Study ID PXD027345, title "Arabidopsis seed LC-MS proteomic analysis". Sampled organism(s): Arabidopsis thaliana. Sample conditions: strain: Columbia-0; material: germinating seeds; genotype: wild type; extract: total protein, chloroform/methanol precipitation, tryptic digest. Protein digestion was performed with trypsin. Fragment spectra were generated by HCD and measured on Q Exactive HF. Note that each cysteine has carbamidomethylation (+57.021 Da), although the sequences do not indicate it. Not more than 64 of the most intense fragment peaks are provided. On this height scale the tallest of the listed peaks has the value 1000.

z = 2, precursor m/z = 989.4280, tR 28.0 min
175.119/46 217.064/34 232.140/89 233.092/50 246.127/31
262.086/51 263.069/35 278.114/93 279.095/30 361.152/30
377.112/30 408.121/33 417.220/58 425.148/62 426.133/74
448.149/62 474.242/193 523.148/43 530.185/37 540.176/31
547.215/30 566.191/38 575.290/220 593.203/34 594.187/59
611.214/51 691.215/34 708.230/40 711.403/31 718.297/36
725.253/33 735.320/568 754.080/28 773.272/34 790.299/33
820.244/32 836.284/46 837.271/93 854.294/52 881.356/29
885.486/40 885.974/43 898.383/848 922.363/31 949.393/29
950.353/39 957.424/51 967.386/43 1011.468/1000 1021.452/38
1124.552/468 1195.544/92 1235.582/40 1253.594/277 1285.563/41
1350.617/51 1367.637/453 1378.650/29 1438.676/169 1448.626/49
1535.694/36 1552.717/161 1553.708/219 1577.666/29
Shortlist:
- YN[Deamidated]M[Oxidation]NANEILYCTGGQGR (80%)
- YNM[Oxidation]N[Deamidated]ANEILYCTGGQGR (20%)
Measured neutral mass: 1976.841 Da
Identified fragments (first sequence): 175.119 = y1, 232.140 = y2, 417.220 = y4, 474.242 = y5, 575.290 = y6, 735.320 = y7, 898.383 = y8, 1011.468 = y9, 1124.552 = y10, 1253.594 = y11, 1367.637 = y12, 1438.676 = y13, 1552.717 = y14, 279.095 = b2, 426.133 = b3, 540.176 = b4, 611.214 = b5, 725.253 = b6, 854.294 = b7, 967.386 = b8, 718.297 = y7-NH3, 881.356 = y8-NH3, 1235.582 = y11-H2O, 1350.617 = y12-NH3, 1535.694 = y14-NH3, 408.121 = b3-H2O, 523.148 = b4-NH3, 547.215 = b5-CH4SO, 593.203 = b5-H2O, 594.187 = b5-NH3, 708.230 = b6-NH3, 790.299 = b7-CH4SO, 836.284 = b7-H2O, 837.271 = b7-NH3, 950.353 = b8-NH3, 957.424 = precursor-CH4SO++, 262.086 = int. M[Oxidation]N, 263.069 = int. N[Deamidated]M[Oxidation], 377.112 = int. N[Deamidated]M[Oxidation]N, 425.148 = int. YCT, 448.149 = int. N[Deamidated]M[Oxidation]NA, 1553.708 = y14 13C